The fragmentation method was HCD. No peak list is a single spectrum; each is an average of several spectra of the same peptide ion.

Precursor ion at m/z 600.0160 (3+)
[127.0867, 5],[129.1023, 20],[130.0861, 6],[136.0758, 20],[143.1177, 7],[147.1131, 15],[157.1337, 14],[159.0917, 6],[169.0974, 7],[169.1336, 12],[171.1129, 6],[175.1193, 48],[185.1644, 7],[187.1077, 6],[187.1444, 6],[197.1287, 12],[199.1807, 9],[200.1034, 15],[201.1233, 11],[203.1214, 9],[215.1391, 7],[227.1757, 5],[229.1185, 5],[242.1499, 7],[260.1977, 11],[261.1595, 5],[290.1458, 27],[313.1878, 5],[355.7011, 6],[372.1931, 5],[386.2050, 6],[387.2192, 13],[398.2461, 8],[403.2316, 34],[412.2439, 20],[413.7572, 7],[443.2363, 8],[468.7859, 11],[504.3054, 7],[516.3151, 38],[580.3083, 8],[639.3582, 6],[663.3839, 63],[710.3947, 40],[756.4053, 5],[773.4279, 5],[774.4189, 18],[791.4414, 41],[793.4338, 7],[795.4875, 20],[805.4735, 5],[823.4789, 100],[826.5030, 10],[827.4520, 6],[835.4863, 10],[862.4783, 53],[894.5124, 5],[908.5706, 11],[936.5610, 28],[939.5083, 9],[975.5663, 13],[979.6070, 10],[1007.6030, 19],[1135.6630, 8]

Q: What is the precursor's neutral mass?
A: The neutral mass is 1797.026 Da, from (m/z − 1.00728) × 3.

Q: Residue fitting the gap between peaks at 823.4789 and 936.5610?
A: The gap amounts to 113.0821; the matching residue is leucine or isoleucine (L/I) at residue mass 113.0841.

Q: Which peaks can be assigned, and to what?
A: 175.1193 = y1, 290.1458 = y2, 403.2316 = y3, 516.3151 = y4, 663.3839 = y5, 791.4414 = y6, 862.4783 = y7, 975.5663 = y8, 835.4863 = y15^2, 443.2363 = b5, 639.3582 = b7, 710.3947 = b8, 355.7011 = b8^2, 823.4789 = b9, 412.2439 = b9^2, 936.5610 = b10, 468.7859 = b10^2, 1007.6030 = b11, 504.3054 = b11^2, 1135.6630 = b12, 386.2050 = y3-NH3, 774.4189 = y6-NH3, 805.4735 = b9-H2O, 795.4875 = a9, 908.5706 = a10, 979.6070 = a11, 143.1177 = internal VA-CO, 169.1336 = internal PV-CO, 171.1129 = internal VA, 197.1287 = internal PV, 199.1807 = internal LL-CO, 200.1034 = internal AQ, 201.1233 = internal LN(deam)-CO, 227.1757 = internal LL, 229.1185 = internal LN(deam), 261.1595 = internal FL, 313.1878 = internal LAQ

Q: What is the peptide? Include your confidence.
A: GATGRPVALLAQFLLN(deam)R (99%)

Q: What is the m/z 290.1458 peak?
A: That's y2 at m/z 290.1458, in other words the last 2 residues (NR), charge 1+.

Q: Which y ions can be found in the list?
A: y1, y2, y3, y4, y5, y6, y7, y8 and y15.